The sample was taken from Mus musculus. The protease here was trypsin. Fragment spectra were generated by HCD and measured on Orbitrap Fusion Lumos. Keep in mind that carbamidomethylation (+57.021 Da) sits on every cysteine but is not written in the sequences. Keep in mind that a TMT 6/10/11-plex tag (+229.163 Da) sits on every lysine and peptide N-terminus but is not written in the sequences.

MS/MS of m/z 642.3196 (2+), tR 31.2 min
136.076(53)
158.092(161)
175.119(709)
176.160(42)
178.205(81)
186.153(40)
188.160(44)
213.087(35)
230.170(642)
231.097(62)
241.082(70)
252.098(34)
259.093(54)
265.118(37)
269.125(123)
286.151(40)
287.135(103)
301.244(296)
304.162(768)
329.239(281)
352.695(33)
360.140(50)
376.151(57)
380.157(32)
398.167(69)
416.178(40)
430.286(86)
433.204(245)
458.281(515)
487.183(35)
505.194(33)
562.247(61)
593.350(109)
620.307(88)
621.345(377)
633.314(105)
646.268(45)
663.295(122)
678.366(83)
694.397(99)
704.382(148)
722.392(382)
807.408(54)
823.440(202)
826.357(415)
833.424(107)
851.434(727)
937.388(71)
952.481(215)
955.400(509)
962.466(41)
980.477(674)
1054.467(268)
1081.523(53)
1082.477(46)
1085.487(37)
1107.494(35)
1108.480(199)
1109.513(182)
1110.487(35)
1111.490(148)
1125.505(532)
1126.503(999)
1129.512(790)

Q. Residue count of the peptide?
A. Its length is 8 residues.

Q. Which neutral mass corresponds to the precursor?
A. Computed: 1282.625 Da. Method: (m/z − 1.00728) × 2.

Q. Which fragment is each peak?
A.
175.12,y1 +R
304.16,y2 +E
433.20,y3 +E
562.25,y4 +E
663.30,y5 +T
826.36,y6 +Y
955.40,y7 +E
329.24,b1 +V
458.28,b2 +E
621.35,b3 +Y
722.39,b4 +T
851.43,b5 +E
980.48,b6 +E
1109.51,b7 +E
158.09,y1-NH3
286.15,y2-H2O
287.14,y2-NH3
416.18,y3-NH3
646.27,y5-NH3
937.39,y7-H2O
704.38,b4-H2O
833.42,b5-H2O
962.47,b6-H2O
301.24,a1
430.29,a2
593.35,a3
694.40,a4
823.44,a5
952.48,a6
1081.52,a7
633.31,prec-H2O^2+
213.09,int. TE-H2O
231.10,int. TE
241.08,int. EE-H2O
259.09,int. EE
265.12,int. YT
360.14,int. TEE
136.08,imm(Y)
230.17,tag ion

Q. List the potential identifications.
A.
#1 VEYTEEER	almost certain, 99%

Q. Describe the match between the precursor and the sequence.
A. theoretical_mz=642.3195; error=+0.2 ppm.